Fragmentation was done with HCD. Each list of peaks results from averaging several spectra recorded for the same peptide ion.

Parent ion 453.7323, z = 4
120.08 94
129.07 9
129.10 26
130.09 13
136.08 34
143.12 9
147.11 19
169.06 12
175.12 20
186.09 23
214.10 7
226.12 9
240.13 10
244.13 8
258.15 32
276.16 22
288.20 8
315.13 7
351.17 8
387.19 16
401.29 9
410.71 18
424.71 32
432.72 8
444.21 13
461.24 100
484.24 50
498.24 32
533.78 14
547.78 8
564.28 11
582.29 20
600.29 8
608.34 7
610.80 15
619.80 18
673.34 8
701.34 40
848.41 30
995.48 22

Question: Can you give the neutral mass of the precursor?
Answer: Computed: 1810.900 Da. Method: (m/z − 1.00728) × 4.

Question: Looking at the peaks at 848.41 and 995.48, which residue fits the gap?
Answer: Here the gap is 147.07, a match for phenylalanine (F) with its residue mass of 147.07.

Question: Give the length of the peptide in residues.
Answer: The peptide has 16 residues.

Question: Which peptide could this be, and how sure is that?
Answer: E(pyro)TITHHFFVSGIGQEK
ID confidence: secure, 99%

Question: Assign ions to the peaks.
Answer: 147.11 [y1], 276.16 [y2], 461.24 [y4], 564.28 [b5], 701.34 [b6], 351.17 [b6^2], 848.41 [b7], 424.71 [b7^2], 995.48 [b8], 498.24 [b8^2], 547.78 [b9^2], 619.80 [b11^2], 129.10 [y1-18], 130.09 [y1-17], 258.15 [y2-18], 387.19 [y3-17], 444.21 [y4-17], 582.29 [b10-18^2], 610.80 [b11-18^2], 673.34 [a6], 186.09 [int GQ], 226.12 [int VSG-18], 244.13 [int VSG], 315.13 [int GQE], 120.08 [imm. F]

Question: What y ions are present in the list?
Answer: y1, y2 and y4.

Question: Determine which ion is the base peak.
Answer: m/z 461.24, ion y4, the last 4 residues (GQEK), charge 1+.

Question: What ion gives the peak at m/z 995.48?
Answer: The ion observed at m/z 995.48 is b8. It represents the first 8 residues (ETITHHFF), charge 1+.